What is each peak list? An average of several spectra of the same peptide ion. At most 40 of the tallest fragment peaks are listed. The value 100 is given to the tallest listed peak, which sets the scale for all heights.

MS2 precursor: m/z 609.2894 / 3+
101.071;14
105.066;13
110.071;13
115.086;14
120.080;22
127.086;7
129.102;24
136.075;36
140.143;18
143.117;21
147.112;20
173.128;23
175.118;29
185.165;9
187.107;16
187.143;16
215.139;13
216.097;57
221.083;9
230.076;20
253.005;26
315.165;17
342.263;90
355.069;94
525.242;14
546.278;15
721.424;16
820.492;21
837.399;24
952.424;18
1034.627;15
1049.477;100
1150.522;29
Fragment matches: y1 +R (175.12); y4 +SHF (546.28); y6 +YQ (837.40); y7 +D (952.42); y8 +P (1049.48); y8 2+ (525.24); y9 +T (1150.52); b2 +SQ (216.10); b3 +V (315.17); internal LT-CO (187.14); internal LT (215.14); imm. Q (101.07); imm. H (110.07); imm. F (120.08); imm. Y (136.08)
Plausible peptides: {"SQVLTM(ox)TPDYQSHFR": "99%"}
Elemental formula: C79H120N22O26S
Monoisotopic mass: 1824.8465 Da
Intensity explained: 48%
Cleavages seen: 8 of 14
Protein match: Keratin, type I cuticular Ha2 (KRT32, Q14532)

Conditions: Taxonomy: Homo sapiens. Fragment ions were generated by HCD.